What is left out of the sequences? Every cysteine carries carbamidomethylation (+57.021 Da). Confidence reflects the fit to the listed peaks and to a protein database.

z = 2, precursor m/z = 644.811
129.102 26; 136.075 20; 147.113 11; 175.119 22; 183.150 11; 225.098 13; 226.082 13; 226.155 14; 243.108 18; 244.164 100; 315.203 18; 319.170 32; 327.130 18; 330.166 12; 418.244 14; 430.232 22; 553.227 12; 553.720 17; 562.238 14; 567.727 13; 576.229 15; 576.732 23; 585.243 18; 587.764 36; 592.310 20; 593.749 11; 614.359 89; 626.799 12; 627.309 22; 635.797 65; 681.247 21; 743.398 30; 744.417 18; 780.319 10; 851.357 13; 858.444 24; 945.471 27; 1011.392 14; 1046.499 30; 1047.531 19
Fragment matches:
| m/z | ion |
|---|---|
| 175.119 | y1 +R |
| 319.170 | y3 +GS |
| 418.244 | y4 +V |
| 614.359 | y6 +PV |
| 743.398 | y7 +E |
| 858.444 | y8 +D |
| 945.471 | y9 +S |
| 1046.499 | y10 +T |
| 243.108 | b2 +QN |
| 225.098 | b2-H2O |
| 226.082 | b2-NH3 |
| 327.130 | b3-NH3 |
| 635.797 | precursor-H2O(2+) |
Peptide: QNTSDEPVVGSR
Reliability: 99%
Lower-ranked matches: nothing close
Modified residues: none
Share of listed intensity explained: 42%
Backbone bonds with an ion: 8 of 11
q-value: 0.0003
Stretches of unproven order: Q1-N2, P7-V8, G10-S11

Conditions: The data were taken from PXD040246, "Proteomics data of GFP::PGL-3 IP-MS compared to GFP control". Source species: Caenorhabditis elegans. Immunoprecipitation-mass spectrometry was used to identify protein components of PGL granules in heat-stressed Caenorhabditis elegans embryos. GFP::PGL-3 was pulled down with GFP-Trap beads from extracts of embryos grown at 26 °C and compared with a GFP-only control pull-down. Conditions of this sample: material: embryos; treatment: heat stress (26 °C); extract: GFP-Trap immunoprecipitation. Peptides were generated by digestion with trypsin. The instrument in this experiment was Orbitrap Exploris 480; ions were fragmented by HCD.